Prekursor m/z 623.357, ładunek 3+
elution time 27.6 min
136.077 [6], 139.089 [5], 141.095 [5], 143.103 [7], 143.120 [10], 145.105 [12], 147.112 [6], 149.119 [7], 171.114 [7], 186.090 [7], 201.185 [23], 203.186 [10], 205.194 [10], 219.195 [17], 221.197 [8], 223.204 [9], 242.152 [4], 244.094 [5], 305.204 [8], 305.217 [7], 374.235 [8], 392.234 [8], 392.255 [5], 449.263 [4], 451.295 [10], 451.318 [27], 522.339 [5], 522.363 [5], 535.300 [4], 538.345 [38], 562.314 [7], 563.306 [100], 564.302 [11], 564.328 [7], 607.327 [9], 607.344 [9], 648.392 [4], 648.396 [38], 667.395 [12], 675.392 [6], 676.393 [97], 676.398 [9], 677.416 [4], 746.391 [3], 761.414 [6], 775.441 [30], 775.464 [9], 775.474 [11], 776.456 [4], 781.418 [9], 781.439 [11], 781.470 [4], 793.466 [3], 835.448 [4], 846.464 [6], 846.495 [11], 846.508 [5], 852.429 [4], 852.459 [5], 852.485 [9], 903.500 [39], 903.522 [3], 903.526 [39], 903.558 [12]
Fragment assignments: y(1) (451.318), y(2) (538.345), y(3) (667.395), y(4) (781.439), y(5) (852.485), b(2) (449.263), b(3) (563.306), b(4) (676.393), b(5) (775.464), b(6) (846.495), b(7) (903.522), y(5)-NH3 (835.448), a(4) (648.396), int. AGI (242.152)
Candidate: (itraq8)-SGNIVAGIANESK(itraq8) 99%
Molecular formula: C66[13C]14H138N22[15N]2O26 | Calculated mass: 1867.0624 Da | Bond coverage: 11 of 12 | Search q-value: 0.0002 | Stretches of unproven order: S1-G2

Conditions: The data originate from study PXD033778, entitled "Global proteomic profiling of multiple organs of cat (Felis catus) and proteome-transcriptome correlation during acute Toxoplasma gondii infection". Species sampled: Felis catus. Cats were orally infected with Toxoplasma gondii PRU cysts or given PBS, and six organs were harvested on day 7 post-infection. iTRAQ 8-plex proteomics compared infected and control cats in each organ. Conditions of this sample: time: 7 days post-infection. Digestion: trypsin. Which instrument? TripleTOF 5600.